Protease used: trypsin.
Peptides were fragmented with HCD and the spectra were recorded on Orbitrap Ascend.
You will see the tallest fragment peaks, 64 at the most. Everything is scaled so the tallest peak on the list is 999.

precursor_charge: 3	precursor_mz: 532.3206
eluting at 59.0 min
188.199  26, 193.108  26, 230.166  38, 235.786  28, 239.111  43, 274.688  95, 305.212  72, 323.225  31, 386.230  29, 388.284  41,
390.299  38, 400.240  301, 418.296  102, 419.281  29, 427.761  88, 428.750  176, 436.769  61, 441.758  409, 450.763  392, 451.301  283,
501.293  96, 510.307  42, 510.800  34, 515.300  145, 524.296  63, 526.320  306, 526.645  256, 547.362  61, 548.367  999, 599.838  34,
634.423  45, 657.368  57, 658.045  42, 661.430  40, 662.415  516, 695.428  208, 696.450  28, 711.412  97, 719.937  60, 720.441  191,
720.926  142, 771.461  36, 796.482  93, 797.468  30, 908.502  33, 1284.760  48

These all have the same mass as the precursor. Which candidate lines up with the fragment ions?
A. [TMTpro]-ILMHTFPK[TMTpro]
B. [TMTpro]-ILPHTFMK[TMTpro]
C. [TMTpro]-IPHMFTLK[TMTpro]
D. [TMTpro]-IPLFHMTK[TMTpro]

Answer A: [TMTpro]-ILMHTFPK[TMTpro]. Matched b and y ions by option: 9 for A, 1 for B, 1 for C and 1 for D.

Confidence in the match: 99%
Identified fragments: 239.111 is int HT, 274.688 is y2++, 305.212 is cleaved tag, 390.299 is a1, 400.240 is b4++, 418.296 is b1, 441.758 is b5-H2O++, 450.763 is b5++, 524.296 is b6++, 526.320 is p-H2O+++, 526.645 is p-NH3+++, 548.367 is y2, 634.423 is a3, 662.415 is b3, 695.428 is y3, 796.482 is y4